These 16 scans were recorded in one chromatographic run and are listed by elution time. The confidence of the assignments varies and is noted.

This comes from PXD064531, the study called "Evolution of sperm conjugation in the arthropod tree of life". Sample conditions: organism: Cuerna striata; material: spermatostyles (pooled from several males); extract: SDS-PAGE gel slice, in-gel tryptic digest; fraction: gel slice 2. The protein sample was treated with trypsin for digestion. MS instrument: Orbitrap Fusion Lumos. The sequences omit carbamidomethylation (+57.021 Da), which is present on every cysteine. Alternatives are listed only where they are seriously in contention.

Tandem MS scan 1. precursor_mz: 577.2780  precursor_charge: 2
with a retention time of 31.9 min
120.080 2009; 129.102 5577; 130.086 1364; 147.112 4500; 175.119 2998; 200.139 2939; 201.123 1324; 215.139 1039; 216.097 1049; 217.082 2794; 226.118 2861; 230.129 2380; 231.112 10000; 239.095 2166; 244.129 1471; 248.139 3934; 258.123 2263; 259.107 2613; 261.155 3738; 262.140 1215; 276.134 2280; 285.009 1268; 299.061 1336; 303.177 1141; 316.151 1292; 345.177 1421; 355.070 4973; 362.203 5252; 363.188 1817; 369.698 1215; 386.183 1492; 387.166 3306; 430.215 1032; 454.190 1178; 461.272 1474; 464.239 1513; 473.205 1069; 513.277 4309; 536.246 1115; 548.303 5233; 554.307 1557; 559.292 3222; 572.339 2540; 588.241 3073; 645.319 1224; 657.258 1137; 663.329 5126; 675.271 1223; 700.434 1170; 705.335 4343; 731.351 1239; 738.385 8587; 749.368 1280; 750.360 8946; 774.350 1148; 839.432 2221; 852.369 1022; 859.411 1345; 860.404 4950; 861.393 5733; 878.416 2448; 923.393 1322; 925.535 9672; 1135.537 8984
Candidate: QFQSN(deam)SVTNK (99%)
Measured neutral mass: 1152.541 Da
Peak labels: 120.080 Imm-F | 129.102 y1-H2O+ | 130.086 y1-NH3+ | 147.112 y1+ | 201.123 int. VT | 216.097 int. QS | 244.129 y2-NH3+ | 248.139 a2+ | 258.123 b2-H2O+ | 259.107 b2-NH3+ | 261.155 y2+ | 276.134 b2+ | 345.177 y3-NH3+ | 362.203 y3+ | 386.183 b3-H2O+ | 387.166 b3-NH3+ | 461.272 y4+ | 548.303 y5+ | 588.241 b5-H2O+ | 645.319 y6-H2O+ | 663.329 y6+ | 675.271 b6-H2O+ | 750.360 y7+ | 860.404 y8-H2O+ | 861.393 y8-NH3+ | 878.416 y8+

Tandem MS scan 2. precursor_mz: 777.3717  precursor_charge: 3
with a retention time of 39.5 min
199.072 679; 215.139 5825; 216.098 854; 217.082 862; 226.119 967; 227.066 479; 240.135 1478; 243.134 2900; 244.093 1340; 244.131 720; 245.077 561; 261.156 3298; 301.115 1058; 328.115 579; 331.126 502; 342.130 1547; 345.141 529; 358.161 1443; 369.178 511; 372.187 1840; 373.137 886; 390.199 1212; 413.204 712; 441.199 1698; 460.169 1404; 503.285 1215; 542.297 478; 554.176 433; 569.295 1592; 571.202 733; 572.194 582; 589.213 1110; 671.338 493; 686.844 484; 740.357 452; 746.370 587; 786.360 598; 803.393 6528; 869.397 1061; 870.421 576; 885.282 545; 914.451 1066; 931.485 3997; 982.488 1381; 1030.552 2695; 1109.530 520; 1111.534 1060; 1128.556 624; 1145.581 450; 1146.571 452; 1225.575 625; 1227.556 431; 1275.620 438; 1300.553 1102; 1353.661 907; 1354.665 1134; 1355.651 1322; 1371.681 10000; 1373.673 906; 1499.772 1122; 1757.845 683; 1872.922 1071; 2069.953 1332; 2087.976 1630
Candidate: no peptide assigned
Measured neutral mass: 2329.093 Da

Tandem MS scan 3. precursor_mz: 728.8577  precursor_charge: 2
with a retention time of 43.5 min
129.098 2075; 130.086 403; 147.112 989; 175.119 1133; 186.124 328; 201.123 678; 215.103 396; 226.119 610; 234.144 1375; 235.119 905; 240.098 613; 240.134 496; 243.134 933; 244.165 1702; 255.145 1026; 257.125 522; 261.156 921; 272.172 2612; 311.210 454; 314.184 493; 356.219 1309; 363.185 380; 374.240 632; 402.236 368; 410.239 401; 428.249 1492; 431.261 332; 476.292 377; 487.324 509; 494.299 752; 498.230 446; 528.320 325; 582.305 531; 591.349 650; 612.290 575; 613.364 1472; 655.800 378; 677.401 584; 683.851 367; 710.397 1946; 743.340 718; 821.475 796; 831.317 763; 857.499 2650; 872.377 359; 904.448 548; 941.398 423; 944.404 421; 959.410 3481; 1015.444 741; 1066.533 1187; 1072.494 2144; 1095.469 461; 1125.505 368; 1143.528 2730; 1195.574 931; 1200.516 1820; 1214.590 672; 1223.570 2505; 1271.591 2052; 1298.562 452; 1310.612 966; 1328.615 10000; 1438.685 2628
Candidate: unidentified
Measured neutral mass: 1455.701 Da

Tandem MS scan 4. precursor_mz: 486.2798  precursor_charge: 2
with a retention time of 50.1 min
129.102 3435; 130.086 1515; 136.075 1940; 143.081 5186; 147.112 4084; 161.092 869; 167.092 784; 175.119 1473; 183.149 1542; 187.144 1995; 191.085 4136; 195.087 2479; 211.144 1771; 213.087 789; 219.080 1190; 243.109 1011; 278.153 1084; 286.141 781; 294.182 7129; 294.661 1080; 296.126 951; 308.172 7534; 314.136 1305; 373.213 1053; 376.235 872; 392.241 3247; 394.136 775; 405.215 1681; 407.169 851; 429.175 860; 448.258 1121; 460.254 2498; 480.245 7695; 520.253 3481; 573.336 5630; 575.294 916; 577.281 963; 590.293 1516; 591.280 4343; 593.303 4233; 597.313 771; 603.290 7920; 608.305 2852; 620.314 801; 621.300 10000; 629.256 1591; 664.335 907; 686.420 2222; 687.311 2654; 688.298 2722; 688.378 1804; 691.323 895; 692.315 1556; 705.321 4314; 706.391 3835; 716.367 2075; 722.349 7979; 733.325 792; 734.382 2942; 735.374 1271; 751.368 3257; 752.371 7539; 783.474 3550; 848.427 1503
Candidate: TSPLLSPTR (90%)
Measured neutral mass: 970.545 Da
Termini: one end was not made by the enzyme
Peak labels: 161.092 a2+ | 175.119 y1+ | 286.141 b3+ | 392.241 y7++ | 460.254 y4+ | 573.336 y5+ | 686.420 y6+ | 783.474 y7+

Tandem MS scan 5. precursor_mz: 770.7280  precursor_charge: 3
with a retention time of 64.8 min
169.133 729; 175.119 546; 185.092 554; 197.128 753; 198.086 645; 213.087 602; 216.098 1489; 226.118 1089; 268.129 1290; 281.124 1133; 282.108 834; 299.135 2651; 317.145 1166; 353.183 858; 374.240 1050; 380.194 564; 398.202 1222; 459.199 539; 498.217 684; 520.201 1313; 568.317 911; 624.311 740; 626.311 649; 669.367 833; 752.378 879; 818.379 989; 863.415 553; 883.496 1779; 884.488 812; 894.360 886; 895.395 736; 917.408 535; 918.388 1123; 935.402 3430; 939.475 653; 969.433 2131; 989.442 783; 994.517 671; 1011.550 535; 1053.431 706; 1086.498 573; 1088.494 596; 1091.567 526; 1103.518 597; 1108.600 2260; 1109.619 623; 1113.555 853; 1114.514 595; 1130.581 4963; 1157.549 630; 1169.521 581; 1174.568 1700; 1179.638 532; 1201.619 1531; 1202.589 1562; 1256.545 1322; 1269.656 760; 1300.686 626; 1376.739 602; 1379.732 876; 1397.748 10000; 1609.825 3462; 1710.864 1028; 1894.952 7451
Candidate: QSTVPSTPDPVAPQLTTGHNLK with a sodium ion in place of a proton (+21.982 Da); the site is not settled (90%)
Measured neutral mass: 2309.162 Da
Peak labels: 169.133 int. VP-CO | 185.092 int. PS | 197.128 int. VP | 198.086 b2-H2O+ | 216.098 b2+ | 226.118 int. PQ | 299.135 b3-H2O+ | 317.145 b3+ | 374.240 y3+ | 398.202 b4-H2O+ | 520.201 int. PSTPD(na) | 568.317 y5+ | 669.367 y6+ | 883.496 y8+ | 917.408 b9-H2O+ | 918.388 b9-NH3+ | 935.402 b9+ | 939.475 y18-NH3++ | 994.517 y9-NH3+ | 1011.550 y9+ | 1091.567 y21++ | 1108.600 y10+ | 1114.514 b11-NH3+ | 1179.638 y11+ | 1609.825 y15+ | 1710.864 y16+ | 1894.952 y18+

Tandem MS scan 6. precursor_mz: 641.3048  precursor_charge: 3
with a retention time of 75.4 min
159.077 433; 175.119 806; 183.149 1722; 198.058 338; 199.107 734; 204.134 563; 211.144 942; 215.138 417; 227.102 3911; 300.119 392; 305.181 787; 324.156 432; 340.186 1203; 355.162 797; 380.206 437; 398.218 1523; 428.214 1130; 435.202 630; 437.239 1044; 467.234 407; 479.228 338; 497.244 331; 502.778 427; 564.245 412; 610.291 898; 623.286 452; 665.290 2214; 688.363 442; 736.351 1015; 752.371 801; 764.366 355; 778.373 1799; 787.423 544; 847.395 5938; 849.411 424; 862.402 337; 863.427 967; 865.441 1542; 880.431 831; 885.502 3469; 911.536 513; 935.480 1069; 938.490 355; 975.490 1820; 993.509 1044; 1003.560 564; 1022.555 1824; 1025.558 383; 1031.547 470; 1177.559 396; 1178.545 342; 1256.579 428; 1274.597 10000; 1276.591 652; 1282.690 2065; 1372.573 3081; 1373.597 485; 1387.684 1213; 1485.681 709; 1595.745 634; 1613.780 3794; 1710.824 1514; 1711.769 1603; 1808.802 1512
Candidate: LPPEIPSDKS(ph)ITEMER (95%)
Measured neutral mass: 1920.893 Da
Peak labels: 175.119 y1+ | 183.149 a2+ | 199.107 int. PE-CO | 211.144 b2+ | 215.138 int. IT | 227.102 int. PE | 300.119 int. PSD | 324.156 int. PPE | 340.186 int. PEI | 428.214 int. PSDK | 435.202 y3+ | 437.239 b4+ | 564.245 y4+ | 665.290 y5+ | 778.373 y6+ | 847.395 y7-H3PO4+ | 975.490 y8-H3PO4+ | 1177.559 y10-H3PO4+ | 1274.597 y11-H3PO4+ | 1372.573 y11+ | 1387.684 y12-H3PO4+ | 1485.681 y12+ | 1613.780 y14-H3PO4+ | 1710.824 y15-H3PO4+ | 1711.769 y14+ | 1808.802 y15+

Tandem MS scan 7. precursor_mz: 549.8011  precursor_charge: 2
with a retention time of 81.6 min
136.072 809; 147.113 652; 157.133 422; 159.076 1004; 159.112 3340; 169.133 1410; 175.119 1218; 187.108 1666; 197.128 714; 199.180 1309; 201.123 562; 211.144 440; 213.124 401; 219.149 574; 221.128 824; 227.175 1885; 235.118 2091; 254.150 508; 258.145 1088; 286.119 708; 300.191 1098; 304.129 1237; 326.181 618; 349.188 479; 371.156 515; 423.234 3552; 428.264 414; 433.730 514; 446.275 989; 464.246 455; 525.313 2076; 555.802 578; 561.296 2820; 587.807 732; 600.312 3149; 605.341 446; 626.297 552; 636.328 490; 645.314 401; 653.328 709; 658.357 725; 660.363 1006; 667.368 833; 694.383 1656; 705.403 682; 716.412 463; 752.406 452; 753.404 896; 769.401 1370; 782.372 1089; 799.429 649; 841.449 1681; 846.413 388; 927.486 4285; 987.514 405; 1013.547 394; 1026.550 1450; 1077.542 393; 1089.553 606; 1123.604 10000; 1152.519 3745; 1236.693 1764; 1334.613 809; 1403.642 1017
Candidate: TGVFSALPHVA (85%)
Measured neutral mass: 1097.588 Da
Termini: one end was not made by the enzyme
Peak labels: 159.076 b2+ | 258.145 b3+ | 326.181 y3+ | 423.234 y4+ | 658.357 b7-H2O+ | 694.383 y7+ | 841.449 y8+

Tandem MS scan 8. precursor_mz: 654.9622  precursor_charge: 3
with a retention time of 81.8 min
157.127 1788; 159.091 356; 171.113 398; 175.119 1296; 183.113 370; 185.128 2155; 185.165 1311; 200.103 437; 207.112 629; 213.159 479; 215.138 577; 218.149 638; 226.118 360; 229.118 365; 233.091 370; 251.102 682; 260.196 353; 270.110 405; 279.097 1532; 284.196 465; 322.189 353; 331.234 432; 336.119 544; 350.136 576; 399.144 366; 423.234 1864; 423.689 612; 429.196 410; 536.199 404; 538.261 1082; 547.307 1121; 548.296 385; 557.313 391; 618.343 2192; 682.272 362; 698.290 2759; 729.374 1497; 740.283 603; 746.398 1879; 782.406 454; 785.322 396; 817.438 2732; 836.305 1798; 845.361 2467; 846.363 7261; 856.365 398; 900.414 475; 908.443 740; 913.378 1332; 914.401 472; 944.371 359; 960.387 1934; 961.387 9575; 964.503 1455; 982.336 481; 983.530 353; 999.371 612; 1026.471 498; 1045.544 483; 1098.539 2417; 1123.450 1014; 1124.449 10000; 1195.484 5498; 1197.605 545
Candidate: YGDAEN(deam)ANYFAQASELAK (60%); YGDAENAN(deam)YFAQASELAK (35%)
The site of the modification is ambiguous.
Measured neutral mass: 1961.865 Da
Peak labels under the best match: 218.149 y2+ | 331.234 y3+ | 336.119 b3+ | 536.199 b5+ | 547.307 y5+ | 618.343 y6+ | 729.374 y7-NH3+ | 746.398 y7+ | 817.438 y8+ | 836.305 b8+ | 900.414 y17++ | 964.503 y9+ | 982.336 b9-NH3+ | 999.371 b9+

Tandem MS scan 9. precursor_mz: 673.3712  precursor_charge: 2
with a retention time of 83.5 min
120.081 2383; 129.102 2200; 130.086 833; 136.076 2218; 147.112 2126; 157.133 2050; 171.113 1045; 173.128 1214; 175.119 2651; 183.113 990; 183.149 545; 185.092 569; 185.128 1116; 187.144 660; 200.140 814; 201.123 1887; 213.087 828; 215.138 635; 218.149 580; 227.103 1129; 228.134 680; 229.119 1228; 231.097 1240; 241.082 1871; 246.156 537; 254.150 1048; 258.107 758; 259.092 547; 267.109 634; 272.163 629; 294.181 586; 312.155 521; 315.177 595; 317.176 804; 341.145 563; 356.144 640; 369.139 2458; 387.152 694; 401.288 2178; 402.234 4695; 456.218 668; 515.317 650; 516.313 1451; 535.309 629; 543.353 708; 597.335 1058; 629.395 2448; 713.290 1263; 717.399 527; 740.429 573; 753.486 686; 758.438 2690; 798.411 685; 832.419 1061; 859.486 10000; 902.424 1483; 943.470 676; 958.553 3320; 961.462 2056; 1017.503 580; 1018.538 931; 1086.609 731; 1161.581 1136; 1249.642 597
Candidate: QEQVTELDLLR with an M+2 precursor (70%); Q(deam)EQVTELDLLR with an M+1 precursor (20%)
A deamidated peptide is hard to tell from a heavier isotope of the unmodified one.
Measured neutral mass: 1344.728 Da (M+2 peak)
Peak labels under the best match: 175.119 y1+ | 241.082 b2-NH3+ | 258.107 b2+ | 369.139 b3-NH3+ | 401.288 y3+ | 516.313 y4+ | 629.395 y5+ | 740.429 y6-H2O+ | 758.438 y6+ | 859.486 y7+ | 958.553 y8+ | 1086.609 y9+

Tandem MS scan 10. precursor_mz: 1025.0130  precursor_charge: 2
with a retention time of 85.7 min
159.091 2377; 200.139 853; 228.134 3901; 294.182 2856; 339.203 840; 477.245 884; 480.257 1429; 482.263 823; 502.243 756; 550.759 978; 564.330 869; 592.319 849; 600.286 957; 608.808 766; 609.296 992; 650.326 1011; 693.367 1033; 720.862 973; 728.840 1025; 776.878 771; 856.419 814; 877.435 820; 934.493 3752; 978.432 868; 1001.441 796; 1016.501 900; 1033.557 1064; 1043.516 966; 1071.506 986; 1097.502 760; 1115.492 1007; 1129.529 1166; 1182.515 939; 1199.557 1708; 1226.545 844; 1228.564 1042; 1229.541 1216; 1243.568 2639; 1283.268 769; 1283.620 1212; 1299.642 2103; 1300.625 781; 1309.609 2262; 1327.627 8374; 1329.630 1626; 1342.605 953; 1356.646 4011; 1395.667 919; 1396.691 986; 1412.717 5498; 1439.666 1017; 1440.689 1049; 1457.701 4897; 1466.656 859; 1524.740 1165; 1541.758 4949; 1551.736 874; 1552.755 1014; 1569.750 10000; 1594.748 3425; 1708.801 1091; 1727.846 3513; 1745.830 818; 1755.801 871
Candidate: INLNHTLNEQQIEWFK, carrying a sodium ion in place of a proton (+21.982 Da) at an undetermined site (90%)
Measured neutral mass: 2048.011 Da
Peak labels: 159.091 Imm-W | 200.139 a2+ | 228.134 b2+ | 294.182 y2+ | 480.257 y3+ | 592.319 b5+ | 600.286 b10++ | 609.296 y4+ | 693.367 b6+ | 720.862 b12++ | 776.878 b13-NH3++ | 1016.501 parent-NH3++ | 1043.516 a9+ | 1071.506 b9+ | 1129.529 y8+ | 1199.557 b10+ | 1226.545 y9-NH3+ | 1243.568 y9+ | 1299.642 a11+ | 1309.609 b11-H2O+ | 1327.627 b11+ | 1356.646 y10+ | 1439.666 y11-H2O+ | 1440.689 y11-NH3+ | 1457.701 y11+ | 1541.758 a13+ | 1551.736 b13-H2O+ | 1552.755 b13-NH3+ | 1569.750 b13+ | 1594.748 y12+ | 1708.801 y13+ | 1727.846 a14+ | 1755.801 b14+

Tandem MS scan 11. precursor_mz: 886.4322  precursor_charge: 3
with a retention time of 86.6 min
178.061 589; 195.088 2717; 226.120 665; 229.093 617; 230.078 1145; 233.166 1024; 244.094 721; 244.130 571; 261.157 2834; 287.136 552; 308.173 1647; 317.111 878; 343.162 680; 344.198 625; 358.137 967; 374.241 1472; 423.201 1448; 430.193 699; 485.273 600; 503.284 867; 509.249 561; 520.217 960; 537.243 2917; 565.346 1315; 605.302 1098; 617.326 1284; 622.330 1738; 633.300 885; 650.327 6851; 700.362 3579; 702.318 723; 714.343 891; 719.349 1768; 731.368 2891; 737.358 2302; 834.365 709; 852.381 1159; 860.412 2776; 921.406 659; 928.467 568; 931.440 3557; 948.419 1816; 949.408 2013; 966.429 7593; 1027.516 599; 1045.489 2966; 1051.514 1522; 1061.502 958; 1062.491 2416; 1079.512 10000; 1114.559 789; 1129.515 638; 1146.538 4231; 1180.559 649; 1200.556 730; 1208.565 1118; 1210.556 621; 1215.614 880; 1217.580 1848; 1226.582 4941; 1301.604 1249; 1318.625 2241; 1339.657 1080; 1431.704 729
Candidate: GHLDNISN(deam)NLFLTATNAENNELNK (90%); GHLDNISNN(deam)LFLTATNAENNELNK (10%)
The site of the modification is ambiguous.
Measured neutral mass: 2656.275 Da
Peak labels under the best match: 195.088 b2+ | 229.093 int. NN | 230.078 int. DN | 244.094 int. EN | 244.130 y2-NH3+ | 261.157 y2+ | 287.136 int. ATN | 308.173 b3+ | 317.111 int. SN(deam)N | 343.162 int. LDN | 358.137 int. ENN | 374.241 y3+ | 423.201 b4+ | 430.193 int. DNIS | 485.273 y4-H2O+ | 503.284 y4+ | 509.249 a5+ | 520.217 b5-NH3+ | 537.243 b5+ | 617.326 y5+ | 622.330 a6+ | 633.300 b6-NH3+ | 650.327 b6+ | 714.343 y6-NH3+ | 719.349 b7-H2O+ | 731.368 y6+ | 737.358 b7+ | 852.381 b8+ | 860.412 y7+ | 931.440 y8+ | 948.419 b9-H2O+ | 949.408 b9-NH3+ | 966.429 b9+ | 1045.489 y9+ | 1051.514 a10+ | 1061.502 b10-H2O+ | 1062.491 b10-NH3+ | 1079.512 b10+ | 1129.515 y10-NH3+ | 1146.538 y10+ | 1200.556 y11-NH3+ | 1208.565 b11-H2O+ | 1217.580 y11+ | 1226.582 b11+ | 1301.604 y12-NH3+ | 1318.625 y12+ | 1339.657 b12+ | 1431.704 y13+

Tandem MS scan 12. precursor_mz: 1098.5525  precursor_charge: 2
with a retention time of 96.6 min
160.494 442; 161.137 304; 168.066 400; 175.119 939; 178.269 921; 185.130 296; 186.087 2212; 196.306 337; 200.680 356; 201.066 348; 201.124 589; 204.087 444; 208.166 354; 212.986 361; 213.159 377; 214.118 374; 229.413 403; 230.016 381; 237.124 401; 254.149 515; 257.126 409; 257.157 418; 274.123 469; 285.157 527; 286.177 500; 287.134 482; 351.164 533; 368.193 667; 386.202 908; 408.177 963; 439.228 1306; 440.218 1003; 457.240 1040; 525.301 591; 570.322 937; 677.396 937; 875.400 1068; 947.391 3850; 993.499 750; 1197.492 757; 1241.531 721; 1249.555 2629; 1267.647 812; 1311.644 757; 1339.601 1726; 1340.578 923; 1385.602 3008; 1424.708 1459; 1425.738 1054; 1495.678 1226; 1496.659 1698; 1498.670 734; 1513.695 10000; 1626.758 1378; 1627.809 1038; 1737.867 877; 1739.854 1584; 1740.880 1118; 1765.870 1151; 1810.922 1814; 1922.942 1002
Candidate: ANVTALLPMYENLPSENAVK with a sodium ion in place of a proton (+21.982 Da); the site is not settled (40%)
Measured neutral mass: 2195.090 Da
Peak labels: 186.087 b2+ | 201.124 int. VT | 214.118 int. NV | 257.157 a3+ | 285.157 b3+ | 286.177 int. TAL | 368.193 b4-H2O+ | 386.202 b4+ | 439.228 b5-H2O+ | 440.218 b5-NH3+ | 457.240 b5+ | 570.322 b6+ | 993.499 y9+ | 1495.678 y13-H2O+ | 1496.659 y13-NH3+ | 1513.695 y13+ | 1626.758 y14+ | 1739.854 y15+ | 1765.870 b16+ | 1810.922 y16+

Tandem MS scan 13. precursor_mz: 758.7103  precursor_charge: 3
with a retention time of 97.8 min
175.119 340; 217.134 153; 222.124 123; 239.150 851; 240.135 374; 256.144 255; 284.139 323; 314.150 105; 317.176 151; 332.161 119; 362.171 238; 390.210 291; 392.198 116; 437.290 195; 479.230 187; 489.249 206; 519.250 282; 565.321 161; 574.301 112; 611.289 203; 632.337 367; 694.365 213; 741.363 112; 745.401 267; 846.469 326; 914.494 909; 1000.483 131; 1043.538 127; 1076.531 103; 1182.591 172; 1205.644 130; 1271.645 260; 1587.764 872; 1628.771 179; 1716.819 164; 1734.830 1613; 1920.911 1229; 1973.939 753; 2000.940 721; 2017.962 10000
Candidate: QKPWFGIEQEYTLLETNR with a sodium ion in place of a proton (+21.982 Da) (unlocalised) (90%)
Measured neutral mass: 2273.109 Da
Peak labels: 175.119 y1+ | 239.150 b2-H2O+ | 240.135 b2-NH3+ | 256.144 int. PW-CO | 284.139 int. PW | 390.210 y3+ | 519.250 y4+ | 632.337 y5+ | 846.469 y7+ | 1000.483 y16-H2O++ | 1587.764 y13+ | 1716.819 y14-H2O+ | 1734.830 y14+ | 1920.911 y15+ | 2000.940 y16-NH3+ | 2017.962 y16+

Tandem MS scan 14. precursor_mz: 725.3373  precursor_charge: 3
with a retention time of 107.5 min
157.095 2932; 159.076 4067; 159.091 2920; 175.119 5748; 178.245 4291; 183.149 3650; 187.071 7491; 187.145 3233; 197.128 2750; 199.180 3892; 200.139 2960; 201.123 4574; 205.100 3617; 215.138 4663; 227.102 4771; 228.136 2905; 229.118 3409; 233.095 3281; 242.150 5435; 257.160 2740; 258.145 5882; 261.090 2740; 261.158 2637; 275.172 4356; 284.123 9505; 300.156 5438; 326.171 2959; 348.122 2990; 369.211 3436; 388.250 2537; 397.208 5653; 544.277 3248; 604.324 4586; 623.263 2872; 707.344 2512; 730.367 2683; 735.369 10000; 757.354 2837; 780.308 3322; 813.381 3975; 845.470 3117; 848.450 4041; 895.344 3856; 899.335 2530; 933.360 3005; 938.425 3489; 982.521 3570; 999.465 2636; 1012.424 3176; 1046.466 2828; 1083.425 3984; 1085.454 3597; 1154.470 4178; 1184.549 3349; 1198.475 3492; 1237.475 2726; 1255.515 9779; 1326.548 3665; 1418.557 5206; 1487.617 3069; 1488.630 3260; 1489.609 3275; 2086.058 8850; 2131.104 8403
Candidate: DAITMETLDADQIMTDIQK and a sodium ion in place of a proton (+21.982 Da), position not fixed by the fragments (90%)
Measured neutral mass: 2172.990 Da
Peak labels: 159.076 a2+ | 187.071 b2+ | 257.160 y2-H2O+ | 258.145 y2-NH3+ | 275.172 y2+ | 300.156 b3+ | 348.122 int. MTD | 388.250 y3+ | 604.324 y5+ | 735.369 y6+ | 757.354 y13++ | 813.381 y14-NH3++ | 848.450 y7+ | 1184.549 y10+ | 1198.475 b11+ | 1326.548 b12+

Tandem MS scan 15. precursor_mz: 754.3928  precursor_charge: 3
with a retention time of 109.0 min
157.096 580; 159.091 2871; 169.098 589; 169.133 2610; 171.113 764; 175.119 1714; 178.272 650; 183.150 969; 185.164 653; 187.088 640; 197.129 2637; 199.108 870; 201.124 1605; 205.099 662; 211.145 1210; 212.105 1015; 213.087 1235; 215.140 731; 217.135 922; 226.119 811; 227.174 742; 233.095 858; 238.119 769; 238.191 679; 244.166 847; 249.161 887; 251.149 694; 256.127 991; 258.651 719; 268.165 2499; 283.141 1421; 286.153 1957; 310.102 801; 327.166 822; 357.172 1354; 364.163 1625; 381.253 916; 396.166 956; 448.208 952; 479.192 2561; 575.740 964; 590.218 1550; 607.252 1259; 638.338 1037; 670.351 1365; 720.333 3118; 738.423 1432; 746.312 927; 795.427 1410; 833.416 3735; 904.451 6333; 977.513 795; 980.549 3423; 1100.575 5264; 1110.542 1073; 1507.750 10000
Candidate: VWLTSTPSAAFPVAILQN(deam)GCK (90%)
Measured neutral mass: 2260.157 Da
Peak labels: 159.091 Imm-W | 238.119 int. PSA-H2O | 256.127 int. PSA | 268.165 int. PVA | 286.153 b2+ | 327.166 int. PSAA | 364.163 y3+ | 479.192 y4+ | 590.218 y5-NH3+ | 607.252 y5+ | 670.351 b6-H2O+ | 720.333 y6+ | 833.416 y7+ | 904.451 y8+ | 1100.575 y10+

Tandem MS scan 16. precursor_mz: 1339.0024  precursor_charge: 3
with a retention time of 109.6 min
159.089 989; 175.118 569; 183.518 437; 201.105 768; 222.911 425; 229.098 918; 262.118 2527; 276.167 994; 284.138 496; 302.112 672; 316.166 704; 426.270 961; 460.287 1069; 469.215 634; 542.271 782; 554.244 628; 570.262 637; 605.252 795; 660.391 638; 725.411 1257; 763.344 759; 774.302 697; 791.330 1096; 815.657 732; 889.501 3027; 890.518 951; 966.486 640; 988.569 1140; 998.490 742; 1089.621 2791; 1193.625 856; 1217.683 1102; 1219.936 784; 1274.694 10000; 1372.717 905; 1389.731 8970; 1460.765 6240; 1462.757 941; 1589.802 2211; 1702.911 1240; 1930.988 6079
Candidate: FNVEDWPSIKPTTPWGQTPMLEAN(deam)GQTVTQSIAITR (90%)
Measured neutral mass: 4013.985 Da
Peak labels: 159.089 Imm-W | 175.118 y1+ | 201.105 int. PM-CO | 229.098 int. PM | 262.118 b2+ | 276.167 y2+ | 284.138 int. WP | 302.112 int. DW | 426.270 int. PSIK | 460.287 y4+ | 469.215 int. PWGQ | 570.262 int. PWGQT | 605.252 b5+ | 660.391 y6+ | 774.302 b6-NH3+ | 791.330 b6+ | 889.501 y8+ | 988.569 y9+ | 1089.621 y10+ | 1217.683 y11+ | 1274.694 y12+ | 1372.717 y13-NH3+ | 1389.731 y13+ | 1460.765 y14+ | 1589.802 y15+ | 1702.911 y16+ | 1930.988 y18+